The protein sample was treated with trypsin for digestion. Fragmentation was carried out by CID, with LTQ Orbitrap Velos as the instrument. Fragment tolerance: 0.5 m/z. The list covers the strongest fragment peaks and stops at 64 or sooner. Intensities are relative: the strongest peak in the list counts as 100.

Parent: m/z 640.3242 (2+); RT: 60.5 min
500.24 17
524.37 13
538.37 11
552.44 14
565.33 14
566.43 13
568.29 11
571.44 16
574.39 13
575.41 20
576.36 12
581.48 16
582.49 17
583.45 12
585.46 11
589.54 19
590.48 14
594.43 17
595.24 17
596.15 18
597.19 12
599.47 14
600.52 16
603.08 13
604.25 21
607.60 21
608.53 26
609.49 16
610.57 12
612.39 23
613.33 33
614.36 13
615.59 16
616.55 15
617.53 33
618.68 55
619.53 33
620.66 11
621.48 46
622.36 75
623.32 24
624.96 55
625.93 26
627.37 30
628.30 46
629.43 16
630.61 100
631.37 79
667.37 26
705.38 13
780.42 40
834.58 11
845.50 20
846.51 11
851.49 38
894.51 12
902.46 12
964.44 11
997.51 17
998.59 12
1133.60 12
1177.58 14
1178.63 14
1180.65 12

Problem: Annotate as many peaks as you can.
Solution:
552.44 → y4
667.37 → y5 +D
780.42 → y6 +L
851.49 → y7 +A
964.44 → y8 +L
500.24 → b5
613.33 → b6 +L
1133.60 → b10
595.24 → b6-H2O
614.36 → b6 M+1

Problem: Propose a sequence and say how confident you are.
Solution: {"GEELALDELYK": "very strong"}

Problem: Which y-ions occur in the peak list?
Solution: y4, y5, y6, y7 and y8.

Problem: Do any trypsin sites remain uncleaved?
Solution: Zero missed sites.